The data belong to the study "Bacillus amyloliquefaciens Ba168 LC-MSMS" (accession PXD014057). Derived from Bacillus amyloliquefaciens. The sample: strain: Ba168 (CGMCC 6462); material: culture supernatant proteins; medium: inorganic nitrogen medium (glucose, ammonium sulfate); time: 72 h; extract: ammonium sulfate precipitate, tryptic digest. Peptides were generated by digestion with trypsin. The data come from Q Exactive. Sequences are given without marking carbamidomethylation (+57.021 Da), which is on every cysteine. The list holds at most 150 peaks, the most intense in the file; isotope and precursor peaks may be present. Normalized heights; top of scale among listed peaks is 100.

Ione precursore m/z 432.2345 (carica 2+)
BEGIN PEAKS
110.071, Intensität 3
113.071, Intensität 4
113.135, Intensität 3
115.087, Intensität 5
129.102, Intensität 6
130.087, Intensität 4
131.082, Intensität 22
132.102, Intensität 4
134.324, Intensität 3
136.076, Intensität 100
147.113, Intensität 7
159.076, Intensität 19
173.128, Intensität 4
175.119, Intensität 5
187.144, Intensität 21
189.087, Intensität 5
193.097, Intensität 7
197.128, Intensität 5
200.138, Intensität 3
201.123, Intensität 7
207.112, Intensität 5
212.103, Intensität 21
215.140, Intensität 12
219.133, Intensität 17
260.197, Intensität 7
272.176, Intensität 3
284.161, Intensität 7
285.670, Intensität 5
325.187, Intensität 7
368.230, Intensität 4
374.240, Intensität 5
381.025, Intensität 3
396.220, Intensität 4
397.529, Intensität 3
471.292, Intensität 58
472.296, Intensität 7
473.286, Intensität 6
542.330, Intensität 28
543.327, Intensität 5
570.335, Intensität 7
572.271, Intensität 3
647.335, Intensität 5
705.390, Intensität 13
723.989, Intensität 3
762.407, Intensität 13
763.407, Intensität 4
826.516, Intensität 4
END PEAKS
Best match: TGYAPNLK - secure, 99%
PTMs: none | Calculated monoisotopic mass: 862.4549 Da | Precursor mass error: -0.5 ppm | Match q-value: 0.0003 | Neutral mass: 862.454 Da
Fragment assignments: 136.076 = Y immonium; 471.292 = y4; 542.330 = y5; 131.082 = a2; 212.103 = int(PN); 159.076 = b2; 762.407 = y7; 705.390 = y6; 147.113 = y1; 325.187 = int(PNL); 260.197 = y2; 472.296 = y4 13C; 129.102 = y1-H2O; 374.240 = y3; 763.407 = y7 13C; 130.087 = y1-NH3